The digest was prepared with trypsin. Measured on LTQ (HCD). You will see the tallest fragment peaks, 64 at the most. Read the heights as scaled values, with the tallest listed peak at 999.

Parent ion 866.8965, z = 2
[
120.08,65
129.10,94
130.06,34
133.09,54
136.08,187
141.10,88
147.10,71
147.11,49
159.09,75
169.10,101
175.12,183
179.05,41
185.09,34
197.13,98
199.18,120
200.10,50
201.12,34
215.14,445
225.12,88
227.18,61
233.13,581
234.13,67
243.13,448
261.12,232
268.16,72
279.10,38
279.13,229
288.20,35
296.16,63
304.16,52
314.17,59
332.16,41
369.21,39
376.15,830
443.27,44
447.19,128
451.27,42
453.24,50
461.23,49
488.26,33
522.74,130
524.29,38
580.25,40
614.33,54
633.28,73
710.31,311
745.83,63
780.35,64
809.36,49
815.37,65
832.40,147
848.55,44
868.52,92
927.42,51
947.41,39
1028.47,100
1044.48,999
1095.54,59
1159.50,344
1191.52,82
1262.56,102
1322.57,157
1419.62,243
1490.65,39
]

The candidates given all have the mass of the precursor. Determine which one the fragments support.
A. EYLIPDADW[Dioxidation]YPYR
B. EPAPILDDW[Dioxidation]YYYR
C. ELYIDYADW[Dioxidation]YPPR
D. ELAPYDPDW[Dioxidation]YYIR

Candidate D. Matches (b and y ions) = 1 for A, 1 for B, 4 for C and 16 for D.

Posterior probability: 0.90
Peaks accounted for: immonium Y (136.08); int AP-CO (141.10); immonium W (159.09); int AP (169.10); y_1 (175.12); a_2 (215.14); b_2-H2O (225.12); int PY-CO (233.13); b_2 (243.13); int PY (261.12); int YD (279.10); y_2 (288.20); b_3-H2O (296.16); b_3 (314.17); int APY (332.16); int PYD (376.15); int APYD (447.19); y_3 (451.27); y_7²⁺ (522.74); y_8²⁺ (580.25); y_4 (614.33); y_10²⁺ (710.31); y_11²⁺ (745.83); y_5-NH3 (815.37); y_5 (832.40); y_7 (1044.48); y_8 (1159.50); y_9 (1322.57); y_10 (1419.62); y_11 (1490.65)